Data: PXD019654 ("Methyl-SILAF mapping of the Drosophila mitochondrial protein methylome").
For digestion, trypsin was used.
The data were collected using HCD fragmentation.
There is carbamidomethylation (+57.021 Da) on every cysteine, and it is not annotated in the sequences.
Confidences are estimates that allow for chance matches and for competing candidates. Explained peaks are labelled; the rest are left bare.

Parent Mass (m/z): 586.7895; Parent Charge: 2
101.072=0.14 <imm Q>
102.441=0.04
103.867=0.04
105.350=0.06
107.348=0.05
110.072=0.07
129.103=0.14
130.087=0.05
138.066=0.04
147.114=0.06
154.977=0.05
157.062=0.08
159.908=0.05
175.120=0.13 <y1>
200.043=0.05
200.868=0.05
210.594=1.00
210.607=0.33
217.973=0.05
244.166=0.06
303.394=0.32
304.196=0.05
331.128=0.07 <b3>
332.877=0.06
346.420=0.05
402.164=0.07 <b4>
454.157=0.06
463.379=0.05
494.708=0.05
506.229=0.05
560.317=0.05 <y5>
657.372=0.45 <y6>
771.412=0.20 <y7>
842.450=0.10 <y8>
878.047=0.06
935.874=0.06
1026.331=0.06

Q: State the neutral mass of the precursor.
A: A neutral mass of 1171.564 Da follows from (m/z − 1.00728) × 2.

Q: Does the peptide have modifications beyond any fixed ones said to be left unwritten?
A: No, none.

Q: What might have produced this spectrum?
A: {"SDQANPTQGVR": "99%"}

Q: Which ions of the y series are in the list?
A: y1, y5, y6, y7 and y8.